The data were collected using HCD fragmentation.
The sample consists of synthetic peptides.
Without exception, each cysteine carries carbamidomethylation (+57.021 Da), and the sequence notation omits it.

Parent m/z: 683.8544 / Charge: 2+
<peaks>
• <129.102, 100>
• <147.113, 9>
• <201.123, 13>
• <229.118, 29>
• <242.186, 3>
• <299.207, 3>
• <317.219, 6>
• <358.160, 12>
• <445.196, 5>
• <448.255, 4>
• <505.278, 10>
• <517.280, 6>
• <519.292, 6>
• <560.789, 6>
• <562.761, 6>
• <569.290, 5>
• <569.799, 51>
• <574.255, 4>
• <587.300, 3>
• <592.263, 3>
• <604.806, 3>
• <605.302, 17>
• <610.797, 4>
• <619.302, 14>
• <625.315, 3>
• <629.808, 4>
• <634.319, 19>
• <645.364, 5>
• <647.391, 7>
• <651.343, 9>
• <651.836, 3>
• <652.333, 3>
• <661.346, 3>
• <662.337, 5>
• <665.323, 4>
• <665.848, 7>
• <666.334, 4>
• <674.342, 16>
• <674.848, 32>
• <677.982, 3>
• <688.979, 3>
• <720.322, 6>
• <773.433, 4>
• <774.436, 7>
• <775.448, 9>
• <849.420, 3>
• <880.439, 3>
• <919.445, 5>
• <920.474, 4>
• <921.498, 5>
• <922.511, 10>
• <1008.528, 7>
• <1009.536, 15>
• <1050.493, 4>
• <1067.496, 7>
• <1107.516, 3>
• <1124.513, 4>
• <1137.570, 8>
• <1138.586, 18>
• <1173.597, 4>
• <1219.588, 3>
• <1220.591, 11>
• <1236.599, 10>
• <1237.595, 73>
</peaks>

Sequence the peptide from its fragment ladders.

Precursor (2+) at m/z 683.8544: neutral mass 1365.694 Da.

The y ions, taken from the C-terminus, build up from water plus a proton (19.018):
y1 147.113: +128.095 = K
y3 317.219: +170.106 = a gap that may be A + V, or G + L/I (this step gives no order)
y4 448.255: +131.036 = M
y5 519.292: +71.037 = A
y6 647.391: +128.099 = K
y7 775.448: +128.057 = Q
y8 922.511: +147.063 = F
y9 1009.536: +87.025 = S
y10 1138.586: +129.050 = E
Gap from the last y ion to MH+: 228.12 = a gap that may be D + L/I, or E + V (this step gives no order)

The b series is read from the N-terminus and starts from a proton (1.007):
b2 229.118: +228.111 = a gap that may be D + L/I, or E + V, or M + P (this step gives no order)
b3 358.160: +129.042 = E
b4 445.196: +87.036 = S
b5 592.263: +147.067 = F
b6 720.322: +128.059 = Q
b8 919.445: +199.123 = a gap that may be A + K (this step gives no order)
b9 1050.493: +131.048 = M
b10 1107.516: +57.023 = G
b11 1220.591: +113.075 = L/I
Spacing between the final b ion and MH+ minus water: 128.10 = K

Together the steps give [228.111 Da]ESFQKAMGLK, with each open stretch written as its mass. L = Leu or Ile.

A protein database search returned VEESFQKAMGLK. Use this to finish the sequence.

228.111 Da is VE, whose residues add up to 228.111.
Peptide mass: 1365.696 Da (calculated).

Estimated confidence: 99%
Ions assigned: 147.113 [y1]; 317.219 [y3]; 448.255 [y4]; 519.292 [y5]; 647.391 [y6]; 775.448 [y7]; 922.511 [y8]; 1009.536 [y9]; 505.278 [y9++]; 1138.586 [y10]; 569.799 [y10++]; 634.319 [y11++]; 229.118 [b2]; 358.160 [b3]; 445.196 [b4]; 592.263 [b5]; 720.322 [b6]; 919.445 [b8]; 1050.493 [b9]; 1107.516 [b10]; 1220.591 [b11]; 610.797 [b11++]; 129.102 [y1-H2O]; 242.186 [y2-H2O]; 299.207 [y3-H2O]; 560.789 [y10-H2O++]; 625.315 [y11-H2O++]; 574.255 [b5-H2O]; 201.123 [a2]; 674.848 [precursor-H2O++]